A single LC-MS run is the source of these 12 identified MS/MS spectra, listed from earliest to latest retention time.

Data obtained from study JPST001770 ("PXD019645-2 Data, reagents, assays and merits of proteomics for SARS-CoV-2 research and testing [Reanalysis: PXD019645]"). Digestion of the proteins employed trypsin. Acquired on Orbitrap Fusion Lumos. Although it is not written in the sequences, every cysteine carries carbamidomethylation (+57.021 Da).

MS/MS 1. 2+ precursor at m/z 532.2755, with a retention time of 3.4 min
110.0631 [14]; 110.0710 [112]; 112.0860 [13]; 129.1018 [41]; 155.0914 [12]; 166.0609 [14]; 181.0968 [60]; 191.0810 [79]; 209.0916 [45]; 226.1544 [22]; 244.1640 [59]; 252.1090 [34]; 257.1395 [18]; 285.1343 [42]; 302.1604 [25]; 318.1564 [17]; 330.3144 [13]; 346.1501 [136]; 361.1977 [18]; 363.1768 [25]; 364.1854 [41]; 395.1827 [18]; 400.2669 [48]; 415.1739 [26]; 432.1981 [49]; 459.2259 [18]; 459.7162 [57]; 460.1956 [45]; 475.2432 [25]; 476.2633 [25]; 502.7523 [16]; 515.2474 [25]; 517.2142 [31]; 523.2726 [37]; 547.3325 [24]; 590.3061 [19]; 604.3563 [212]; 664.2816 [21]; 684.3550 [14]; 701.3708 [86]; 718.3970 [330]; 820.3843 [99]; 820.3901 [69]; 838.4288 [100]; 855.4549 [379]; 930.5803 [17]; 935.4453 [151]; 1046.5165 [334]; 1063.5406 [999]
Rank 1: [Gln->pyro-Glu]-QPHNGFRPK
Certainty: 0.99
Other candidates: none found
Share of listed intensity explained: 76%
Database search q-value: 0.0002
Assigned peaks:
mz,ion
1063.5406,parent
855.4549,y7
718.3970,y6
604.3563,y5
346.1501,b3
110.0710,immonium H
838.4288,y7-NH3
820.3843,b7
701.3708,y6-NH3
191.0810,b2-H2O
181.0968,a2
244.1640,y2
432.1981,a4
400.2669,y3
209.0916,b2
460.1956,b4
129.1018,y1-H2O
523.2726,parent-H2O^2+
252.1090,internal HN
517.2142,b5
475.2432,internal NGFR
547.3325,y4
226.1544,y2-H2O
664.2816,b6
459.2259,b8^2+
361.1977,internal GFR
318.1564,a3
112.0860,immonium R-NH3

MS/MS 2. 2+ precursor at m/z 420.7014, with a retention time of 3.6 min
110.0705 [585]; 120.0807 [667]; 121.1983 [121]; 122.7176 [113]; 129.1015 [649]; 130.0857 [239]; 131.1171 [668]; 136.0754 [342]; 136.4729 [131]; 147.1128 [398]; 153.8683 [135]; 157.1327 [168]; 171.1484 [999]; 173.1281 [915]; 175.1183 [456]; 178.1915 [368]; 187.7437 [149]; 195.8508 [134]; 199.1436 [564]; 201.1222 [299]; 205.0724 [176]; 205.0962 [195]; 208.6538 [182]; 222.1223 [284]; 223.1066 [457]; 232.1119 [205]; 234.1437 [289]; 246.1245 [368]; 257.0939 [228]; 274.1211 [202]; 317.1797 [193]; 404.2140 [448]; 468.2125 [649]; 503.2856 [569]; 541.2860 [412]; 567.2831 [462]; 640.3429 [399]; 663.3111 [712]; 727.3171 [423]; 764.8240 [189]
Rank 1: LCVSM[Oxidation]SK
Certainty: 0.99
Other candidates: none found
Share of listed intensity explained: 37%
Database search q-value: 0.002
Assigned peaks:
mz,ion
663.3111,y6-CH4SO
468.2125,y4
129.1015,y1-H2O
503.2856,y5-CH4SO
567.2831,y5
404.2140,y4-CH4SO
727.3171,y6
147.1128,y1
246.1245,a2
234.1437,y2
130.0857,y1-NH3
274.1211,b2
317.1797,y3-CH4SO

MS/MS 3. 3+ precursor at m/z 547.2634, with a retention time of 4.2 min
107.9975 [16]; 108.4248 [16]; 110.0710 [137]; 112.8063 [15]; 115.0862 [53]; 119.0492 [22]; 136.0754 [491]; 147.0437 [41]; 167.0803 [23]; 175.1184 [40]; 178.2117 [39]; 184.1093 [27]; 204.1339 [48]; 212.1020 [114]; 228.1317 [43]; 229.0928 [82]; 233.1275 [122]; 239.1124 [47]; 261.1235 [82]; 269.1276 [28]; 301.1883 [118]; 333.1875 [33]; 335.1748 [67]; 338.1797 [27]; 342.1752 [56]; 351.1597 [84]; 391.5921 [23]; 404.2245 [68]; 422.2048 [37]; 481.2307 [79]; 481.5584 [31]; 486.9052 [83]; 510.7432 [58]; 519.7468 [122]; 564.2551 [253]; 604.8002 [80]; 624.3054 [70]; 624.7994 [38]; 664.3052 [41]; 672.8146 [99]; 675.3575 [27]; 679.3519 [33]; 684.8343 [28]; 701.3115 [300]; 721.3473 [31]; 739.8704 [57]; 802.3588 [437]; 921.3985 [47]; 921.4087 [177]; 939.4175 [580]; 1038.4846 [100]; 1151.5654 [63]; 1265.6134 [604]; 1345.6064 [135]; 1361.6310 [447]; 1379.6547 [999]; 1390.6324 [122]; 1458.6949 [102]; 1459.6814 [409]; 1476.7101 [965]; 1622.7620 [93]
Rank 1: YPNGGLVHTHCAASR
Certainty: 0.99
Other candidates: none found
Share of listed intensity explained: 78%
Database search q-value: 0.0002
Assigned peaks:
mz,ion
1379.6547,y13
1476.7101,y14
1265.6134,y12
939.4175,y8
136.0754,immonium Y
802.3588,y7
1459.6814,y14-NH3
701.3115,y6
564.2551,y5
921.4087,y8-H2O
110.0710,immonium H
519.7468,y9^2+
233.1275,a2
212.1020,internal PN
1458.6949,y14-H2O
1038.4846,y9
351.1597,y6^2+
261.1235,b2
229.0928,internal NGG
604.8002,y11^2+
624.3054,y12-H2O^2+
404.2245,y4
1151.5654,y10
510.7432,y9-H2O^2+
342.1752,internal NGGL
239.1124,internal HT
228.1317,internal GGL
175.1184,y1
624.7994,y12-NH3^2+
333.1875,y3
184.1093,internal PN-CO
338.1797,internal VHT

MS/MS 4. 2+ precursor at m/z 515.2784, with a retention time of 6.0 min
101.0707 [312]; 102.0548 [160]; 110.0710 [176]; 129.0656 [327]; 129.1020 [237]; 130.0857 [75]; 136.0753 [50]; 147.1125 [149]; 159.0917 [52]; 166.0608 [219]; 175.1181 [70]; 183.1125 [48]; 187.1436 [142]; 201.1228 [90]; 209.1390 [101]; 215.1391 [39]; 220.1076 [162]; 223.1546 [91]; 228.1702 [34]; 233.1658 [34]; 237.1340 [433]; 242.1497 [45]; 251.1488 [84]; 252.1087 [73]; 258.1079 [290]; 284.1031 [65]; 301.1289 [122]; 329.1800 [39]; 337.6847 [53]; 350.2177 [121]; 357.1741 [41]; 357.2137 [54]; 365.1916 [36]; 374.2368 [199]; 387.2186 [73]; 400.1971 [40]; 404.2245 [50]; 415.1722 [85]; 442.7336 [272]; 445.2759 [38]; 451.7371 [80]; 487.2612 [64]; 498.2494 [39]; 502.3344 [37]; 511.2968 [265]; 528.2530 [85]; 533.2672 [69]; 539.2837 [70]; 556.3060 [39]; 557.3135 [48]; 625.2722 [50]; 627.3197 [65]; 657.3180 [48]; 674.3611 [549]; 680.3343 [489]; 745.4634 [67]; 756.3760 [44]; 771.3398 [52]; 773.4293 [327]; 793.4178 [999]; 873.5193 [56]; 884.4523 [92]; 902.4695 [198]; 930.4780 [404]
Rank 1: VHLFETQR
Certainty: 0.99
Other candidates: none found
Share of listed intensity explained: 38%
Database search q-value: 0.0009
Assigned peaks:
mz,ion
793.4178,y6
680.3343,y5
237.1340,b2
930.4780,y7
101.0707,immonium Q
110.0710,immonium H
102.0548,immonium E
350.2177,b3
209.1390,a2
175.1181,y1
533.2672,y4
404.2245,y3

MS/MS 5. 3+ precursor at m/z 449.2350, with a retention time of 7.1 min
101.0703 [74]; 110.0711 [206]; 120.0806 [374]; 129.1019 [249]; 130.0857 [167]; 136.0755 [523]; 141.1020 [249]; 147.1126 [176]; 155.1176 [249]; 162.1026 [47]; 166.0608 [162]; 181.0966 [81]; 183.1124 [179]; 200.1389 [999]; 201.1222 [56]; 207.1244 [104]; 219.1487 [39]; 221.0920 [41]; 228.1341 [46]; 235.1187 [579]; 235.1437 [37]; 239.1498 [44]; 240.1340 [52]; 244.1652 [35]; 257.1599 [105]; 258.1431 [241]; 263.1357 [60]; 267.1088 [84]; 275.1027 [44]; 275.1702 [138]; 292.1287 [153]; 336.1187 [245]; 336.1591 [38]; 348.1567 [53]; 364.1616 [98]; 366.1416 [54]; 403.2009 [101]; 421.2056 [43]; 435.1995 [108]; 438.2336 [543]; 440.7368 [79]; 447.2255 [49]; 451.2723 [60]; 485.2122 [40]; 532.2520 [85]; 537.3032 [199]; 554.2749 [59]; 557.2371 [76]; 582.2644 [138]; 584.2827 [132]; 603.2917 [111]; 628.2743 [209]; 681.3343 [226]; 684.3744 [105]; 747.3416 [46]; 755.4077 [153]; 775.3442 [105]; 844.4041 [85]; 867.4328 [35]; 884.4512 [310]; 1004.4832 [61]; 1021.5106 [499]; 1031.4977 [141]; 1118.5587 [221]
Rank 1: NIPHEAFVYQK
Certainty: 0.99
Other candidates: none found
Share of listed intensity explained: 70%
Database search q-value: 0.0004
Assigned peaks:
mz,ion
200.1389,a2
235.1187,internal PH
438.2336,y3
136.0755,immonium Y
1021.5106,y8
120.0806,immonium F
884.4512,y7
129.1019,y1-H2O
258.1431,y2-NH3
681.3343,internal PHEAFV
1118.5587,y9
110.0711,immonium H
537.3032,y4
147.1126,y1
130.0857,y1-NH3
755.4077,y6
292.1287,internal YQ
275.1702,y2
582.2644,internal PHEAF
435.1995,internal PHEA
684.3744,y5
257.1599,y2-H2O
207.1244,internal PH-CO
364.1616,internal PHE
267.1088,internal HE
101.0703,immonium Q
1004.4832,y8-NH3
348.1567,internal EAF
447.2255,internal EAFV
228.1341,b2
421.2056,y3-NH3
485.2122,internal HEAF

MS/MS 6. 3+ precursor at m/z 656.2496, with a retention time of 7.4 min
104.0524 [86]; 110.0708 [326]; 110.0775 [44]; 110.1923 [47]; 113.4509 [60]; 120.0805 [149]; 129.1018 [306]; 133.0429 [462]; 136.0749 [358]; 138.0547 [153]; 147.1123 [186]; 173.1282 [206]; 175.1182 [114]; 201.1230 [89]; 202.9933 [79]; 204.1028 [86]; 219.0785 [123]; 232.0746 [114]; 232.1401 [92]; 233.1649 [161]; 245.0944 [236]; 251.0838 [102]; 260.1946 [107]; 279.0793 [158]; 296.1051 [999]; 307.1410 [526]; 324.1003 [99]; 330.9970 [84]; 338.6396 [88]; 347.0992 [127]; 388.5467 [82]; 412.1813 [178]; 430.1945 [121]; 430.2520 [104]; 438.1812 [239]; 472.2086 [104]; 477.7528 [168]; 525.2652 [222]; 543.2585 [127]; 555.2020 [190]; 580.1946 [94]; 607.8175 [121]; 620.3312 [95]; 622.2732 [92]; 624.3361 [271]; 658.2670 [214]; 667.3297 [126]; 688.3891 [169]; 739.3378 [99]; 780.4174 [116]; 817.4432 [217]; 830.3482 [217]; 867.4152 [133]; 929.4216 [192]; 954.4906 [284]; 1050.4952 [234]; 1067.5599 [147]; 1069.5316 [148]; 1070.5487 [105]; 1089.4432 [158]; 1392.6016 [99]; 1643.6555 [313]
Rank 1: CYCDAAHCVATGYMCK
Certainty: 0.99
Other candidates: none found
Share of listed intensity explained: 44%
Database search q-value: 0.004
Assigned peaks:
mz,ion
296.1051,a2
307.1410,y2
133.0429,a1
136.0749,immonium Y
110.0708,immonium H
1643.6555,y14
129.1018,y1-H2O
438.1812,y3
830.3482,y7
658.2670,y5
929.4216,y8
147.1123,y1
1089.4432,y9
347.0992,internal CDA
324.1003,b2
104.0524,immonium M

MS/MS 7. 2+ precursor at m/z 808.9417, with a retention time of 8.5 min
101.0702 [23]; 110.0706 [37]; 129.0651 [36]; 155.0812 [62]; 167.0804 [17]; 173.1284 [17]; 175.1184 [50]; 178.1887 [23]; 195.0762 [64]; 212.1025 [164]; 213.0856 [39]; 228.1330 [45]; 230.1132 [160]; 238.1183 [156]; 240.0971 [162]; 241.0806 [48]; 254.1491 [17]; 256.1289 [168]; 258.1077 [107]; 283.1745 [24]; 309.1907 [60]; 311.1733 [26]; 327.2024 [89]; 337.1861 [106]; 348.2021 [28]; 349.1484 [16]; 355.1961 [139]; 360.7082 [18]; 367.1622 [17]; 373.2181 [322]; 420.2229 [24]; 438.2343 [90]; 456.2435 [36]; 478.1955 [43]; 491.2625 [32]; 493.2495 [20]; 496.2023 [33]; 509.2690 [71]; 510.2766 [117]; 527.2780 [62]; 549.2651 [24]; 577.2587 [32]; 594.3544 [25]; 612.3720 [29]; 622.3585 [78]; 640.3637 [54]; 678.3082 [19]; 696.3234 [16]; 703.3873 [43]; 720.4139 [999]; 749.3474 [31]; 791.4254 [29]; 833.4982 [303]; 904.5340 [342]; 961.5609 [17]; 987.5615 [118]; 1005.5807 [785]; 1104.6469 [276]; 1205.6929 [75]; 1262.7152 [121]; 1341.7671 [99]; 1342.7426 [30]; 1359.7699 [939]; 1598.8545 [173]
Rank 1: QEPGTVTALPLHPTR
Certainty: 0.99
Other candidates: none found
Share of listed intensity explained: 79%
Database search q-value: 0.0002
Assigned peaks:
mz,ion
720.4139,y6
1359.7699,y13
1005.5807,y9
904.5340,y8
373.2181,y3
833.4982,y7
1104.6469,y10
256.1289,internal PGT
240.0971,b2-H2O
230.1132,a2
238.1183,internal PGT-H2O
355.1961,internal PGTV
1262.7152,y12
987.5615,y9-H2O
510.2766,y4
258.1077,b2
1341.7671,y13-H2O
1205.6929,y11
155.0812,internal PG
527.2780,internal PGTVTA
175.1184,y1
241.0806,b2-NH3
703.3873,y6-NH3
110.0706,immonium H
456.2435,internal PGTVT
496.2023,b5-NH3
1342.7426,y13-NH3
348.2021,internal PLH
101.0702,a1
493.2495,y4-NH3
696.3234,b7-NH3

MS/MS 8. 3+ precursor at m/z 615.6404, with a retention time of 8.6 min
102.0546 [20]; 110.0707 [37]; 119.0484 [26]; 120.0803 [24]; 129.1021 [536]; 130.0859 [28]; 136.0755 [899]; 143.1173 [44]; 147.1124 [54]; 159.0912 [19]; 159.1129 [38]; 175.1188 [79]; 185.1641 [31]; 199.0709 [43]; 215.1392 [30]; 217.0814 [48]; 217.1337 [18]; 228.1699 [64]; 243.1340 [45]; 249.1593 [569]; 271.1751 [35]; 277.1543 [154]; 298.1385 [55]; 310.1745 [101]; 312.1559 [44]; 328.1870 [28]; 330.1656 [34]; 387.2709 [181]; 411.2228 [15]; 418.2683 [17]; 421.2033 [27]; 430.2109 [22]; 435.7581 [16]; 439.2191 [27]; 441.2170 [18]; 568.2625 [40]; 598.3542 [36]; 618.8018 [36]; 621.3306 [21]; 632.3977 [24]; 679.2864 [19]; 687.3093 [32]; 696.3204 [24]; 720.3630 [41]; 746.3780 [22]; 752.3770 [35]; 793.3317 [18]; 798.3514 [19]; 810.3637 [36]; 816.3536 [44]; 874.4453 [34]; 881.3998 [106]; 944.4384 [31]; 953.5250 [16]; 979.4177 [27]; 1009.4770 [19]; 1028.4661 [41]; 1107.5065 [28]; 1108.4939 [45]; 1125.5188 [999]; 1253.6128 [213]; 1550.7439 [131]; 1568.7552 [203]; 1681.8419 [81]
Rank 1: YLESVKPFANQEEYK
Certainty: 0.99
Other candidates: none found
Share of listed intensity explained: 83%
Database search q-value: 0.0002
Assigned peaks:
mz,ion
1125.5188,y9
136.0755,immonium Y
249.1593,a2
129.1021,y1-H2O
1253.6128,y10
1568.7552,y13
277.1543,b2
1550.7439,y13-H2O
881.3998,y7
310.1745,y2
1681.8419,y14
228.1699,internal VK
147.1124,y1
217.0814,internal ES
1108.4939,y9-NH3
243.1340,internal LE
312.1559,internal LES-H2O
199.0709,internal ES-H2O
1028.4661,y8
720.3630,y12^2+
568.2625,y4
810.3637,y6
618.8018,y10-NH3^2+
330.1656,internal LES
687.3093,internal PFANQE
215.1392,internal LE-CO
1107.5065,y9-H2O
130.0859,y1-NH3
439.2191,y3
421.2033,y3-H2O
696.3204,y5
120.0803,immonium F
430.2109,internal PFAN
102.0546,immonium E
679.2864,y5-NH3
793.3317,y6-NH3

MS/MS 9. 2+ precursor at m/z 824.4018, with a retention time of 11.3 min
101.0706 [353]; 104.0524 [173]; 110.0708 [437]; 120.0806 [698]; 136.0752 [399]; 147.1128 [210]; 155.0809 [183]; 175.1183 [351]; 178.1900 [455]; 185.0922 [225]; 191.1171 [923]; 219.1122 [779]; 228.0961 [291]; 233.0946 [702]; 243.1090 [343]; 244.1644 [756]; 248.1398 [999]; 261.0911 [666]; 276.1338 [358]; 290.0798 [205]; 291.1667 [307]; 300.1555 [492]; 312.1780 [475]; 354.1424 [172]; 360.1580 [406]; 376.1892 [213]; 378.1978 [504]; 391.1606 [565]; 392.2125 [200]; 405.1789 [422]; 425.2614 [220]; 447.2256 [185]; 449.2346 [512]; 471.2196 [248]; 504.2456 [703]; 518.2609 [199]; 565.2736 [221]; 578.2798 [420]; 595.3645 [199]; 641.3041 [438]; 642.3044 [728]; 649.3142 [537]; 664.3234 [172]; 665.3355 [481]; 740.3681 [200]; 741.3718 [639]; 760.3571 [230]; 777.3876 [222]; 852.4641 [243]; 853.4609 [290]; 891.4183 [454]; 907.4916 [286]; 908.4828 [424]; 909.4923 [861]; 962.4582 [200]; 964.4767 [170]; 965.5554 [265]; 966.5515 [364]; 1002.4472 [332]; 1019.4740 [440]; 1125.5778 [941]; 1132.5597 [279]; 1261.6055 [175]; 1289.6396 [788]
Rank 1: EMVYCLEQGLIHR
Certainty: 0.99
Other candidates: none found
Share of listed intensity explained: 22%
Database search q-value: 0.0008
Assigned peaks:
mz,ion
1125.5778,y9
233.0946,a2
261.0911,b2
312.1780,y2
110.0708,immonium H
360.1580,b3
136.0752,immonium Y
101.0706,immonium Q
175.1183,y1
965.5554,y8
852.4641,y7
425.2614,y3
595.3645,y5
104.0524,immonium M

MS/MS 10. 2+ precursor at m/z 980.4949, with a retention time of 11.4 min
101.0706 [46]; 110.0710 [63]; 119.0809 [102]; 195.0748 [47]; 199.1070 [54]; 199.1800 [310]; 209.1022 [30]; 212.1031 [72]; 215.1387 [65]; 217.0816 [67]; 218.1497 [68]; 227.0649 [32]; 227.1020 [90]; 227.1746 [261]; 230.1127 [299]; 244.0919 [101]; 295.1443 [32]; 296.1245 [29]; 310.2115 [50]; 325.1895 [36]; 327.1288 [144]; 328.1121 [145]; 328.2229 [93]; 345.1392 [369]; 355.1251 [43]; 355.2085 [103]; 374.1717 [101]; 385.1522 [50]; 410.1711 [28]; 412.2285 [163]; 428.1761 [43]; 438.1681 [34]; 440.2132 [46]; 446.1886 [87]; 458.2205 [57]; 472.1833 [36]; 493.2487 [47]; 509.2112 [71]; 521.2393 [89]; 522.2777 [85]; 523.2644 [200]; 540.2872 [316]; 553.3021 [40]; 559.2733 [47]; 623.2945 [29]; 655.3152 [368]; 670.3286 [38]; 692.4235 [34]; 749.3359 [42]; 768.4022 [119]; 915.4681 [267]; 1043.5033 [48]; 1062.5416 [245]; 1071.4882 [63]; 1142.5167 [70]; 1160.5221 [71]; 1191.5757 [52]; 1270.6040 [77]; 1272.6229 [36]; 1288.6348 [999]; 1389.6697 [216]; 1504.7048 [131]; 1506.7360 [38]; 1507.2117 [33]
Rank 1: ILTQDTPEFFIDQGHAK
Certainty: 0.99
Other candidates: none found
Share of listed intensity explained: 80%
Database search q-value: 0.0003
Assigned peaks:
mz,ion
1288.6348,y11
345.1392,internal TQD
655.3152,y6
540.2872,y5
199.1800,a2
230.1127,internal TQ
915.4681,y8
227.1746,b2
1062.5416,y9
1389.6697,y12
523.2644,y5-NH3
412.2285,y4
327.1288,internal TQD-H2O
1504.7048,y13
768.4022,y7
355.2085,y3
374.1717,internal PEF
244.0919,internal QD
328.2229,b3
227.1020,internal PE
521.2393,internal PEFF
446.1886,internal TQDT
1270.6040,y11-H2O
212.1031,internal TQ-H2O
218.1497,y2
217.0816,internal DT
215.1387,internal LT
110.0710,immonium H
458.2205,internal LTQD
199.1070,internal TP
1191.5757,y10
310.2115,b3-H2O
101.0706,immonium Q
553.3021,b5-H2O
295.1443,internal FF
209.1022,internal HA

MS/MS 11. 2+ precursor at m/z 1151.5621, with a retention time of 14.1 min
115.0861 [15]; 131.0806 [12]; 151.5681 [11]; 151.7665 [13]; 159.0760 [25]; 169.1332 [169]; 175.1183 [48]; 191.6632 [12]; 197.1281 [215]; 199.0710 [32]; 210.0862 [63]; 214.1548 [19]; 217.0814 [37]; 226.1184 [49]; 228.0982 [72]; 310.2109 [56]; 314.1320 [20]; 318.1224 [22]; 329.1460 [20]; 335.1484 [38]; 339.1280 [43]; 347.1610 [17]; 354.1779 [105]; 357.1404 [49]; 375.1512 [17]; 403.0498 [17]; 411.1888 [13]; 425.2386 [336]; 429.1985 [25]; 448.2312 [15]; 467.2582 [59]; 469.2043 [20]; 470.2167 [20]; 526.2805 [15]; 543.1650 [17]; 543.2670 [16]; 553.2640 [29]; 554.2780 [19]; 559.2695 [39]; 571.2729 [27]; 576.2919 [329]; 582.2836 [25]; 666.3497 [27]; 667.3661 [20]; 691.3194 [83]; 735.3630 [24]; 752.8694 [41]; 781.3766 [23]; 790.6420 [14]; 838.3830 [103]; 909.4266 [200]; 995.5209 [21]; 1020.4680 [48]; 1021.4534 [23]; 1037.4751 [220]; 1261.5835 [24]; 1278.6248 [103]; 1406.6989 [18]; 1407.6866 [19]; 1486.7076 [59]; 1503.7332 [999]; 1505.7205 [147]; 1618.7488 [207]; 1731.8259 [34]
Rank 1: GTSEPVLDPQQIQAFDQLCR
Certainty: 0.99
Other candidates: none found
Share of listed intensity explained: 85%
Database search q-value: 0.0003
Assigned peaks:
mz,ion
1503.7332,y12
425.2386,internal PVLD
576.2919,y4
1037.4751,y8
197.1281,internal PV
1618.7488,y13
909.4266,y7
169.1332,internal PV-CO
354.1779,internal PQQ
1278.6248,y10
838.3830,y6
691.3194,y5
228.0982,b3-H2O
1486.7076,y12-NH3
467.2582,internal PQQI
310.2109,internal PVL
226.1184,internal PQ
357.1404,b4-H2O
1020.4680,y8-NH3
175.1183,y1
559.2695,y4-NH3
335.1484,y2
217.0814,internal SE
1731.8259,y14
199.0710,internal SE-H2O
553.2640,b6-H2O
571.2729,b6
666.3497,b7-H2O
159.0760,b2
1261.5835,y10-NH3
781.3766,b8-H2O
318.1224,y2-NH3
314.1320,internal SEP
469.2043,internal DPQQ
1406.6989,y11
375.1512,b4
448.2312,y3
131.0806,a2

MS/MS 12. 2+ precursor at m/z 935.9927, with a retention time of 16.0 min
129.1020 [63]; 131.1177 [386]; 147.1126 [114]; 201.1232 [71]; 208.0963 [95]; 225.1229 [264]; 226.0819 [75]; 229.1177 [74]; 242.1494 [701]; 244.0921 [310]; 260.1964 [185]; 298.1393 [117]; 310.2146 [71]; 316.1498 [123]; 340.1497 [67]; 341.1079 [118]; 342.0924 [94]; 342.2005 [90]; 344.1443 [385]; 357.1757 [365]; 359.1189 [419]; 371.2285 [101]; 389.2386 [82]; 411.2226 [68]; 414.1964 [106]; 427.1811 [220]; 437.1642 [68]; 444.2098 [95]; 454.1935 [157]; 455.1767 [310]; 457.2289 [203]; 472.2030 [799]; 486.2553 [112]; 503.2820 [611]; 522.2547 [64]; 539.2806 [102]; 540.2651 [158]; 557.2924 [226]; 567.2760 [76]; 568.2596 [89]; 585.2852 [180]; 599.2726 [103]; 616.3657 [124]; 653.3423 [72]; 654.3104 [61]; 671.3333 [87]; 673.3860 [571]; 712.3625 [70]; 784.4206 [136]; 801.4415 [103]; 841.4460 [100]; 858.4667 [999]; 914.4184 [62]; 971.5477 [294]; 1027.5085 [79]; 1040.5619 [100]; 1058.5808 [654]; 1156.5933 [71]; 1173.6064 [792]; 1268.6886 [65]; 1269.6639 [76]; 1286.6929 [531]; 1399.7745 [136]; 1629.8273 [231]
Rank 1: LQDDILDSLGQGINELK
Certainty: 0.99
Other candidates: none found
Share of listed intensity explained: 84%
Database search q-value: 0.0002
Assigned peaks:
mz,ion
858.4667,y8
472.2030,b4
1173.6064,y11
242.1494,b2
1058.5808,y10
503.2820,y4
673.3860,y6
1286.6929,y12
359.1189,internal QDD
344.1443,internal DDI
357.1757,b3
244.0921,internal QD
455.1767,b4-NH3
971.5477,y9
225.1229,b2-NH3
1629.8273,y15
557.2924,a5
457.2289,internal DDIL
260.1964,y2
585.2852,b5
454.1935,b4-H2O
784.4206,y7-NH3
1399.7745,y13
616.3657,y5
316.1498,internal LDS
298.1393,internal LDS-H2O
147.1126,y1
486.2553,y4-NH3
414.1964,internal GINE
801.4415,y7
371.2285,y3-H2O
1040.5619,y10-H2O
841.4460,y8-NH3
444.2098,a4
342.2005,internal DIL
568.2596,b5-NH3
389.2386,y3
567.2760,b5-H2O
1269.6639,y12-NH3
229.1177,internal DI
201.1232,internal SL
340.1497,b3-NH3
1268.6886,y12-H2O
129.1020,y1-H2O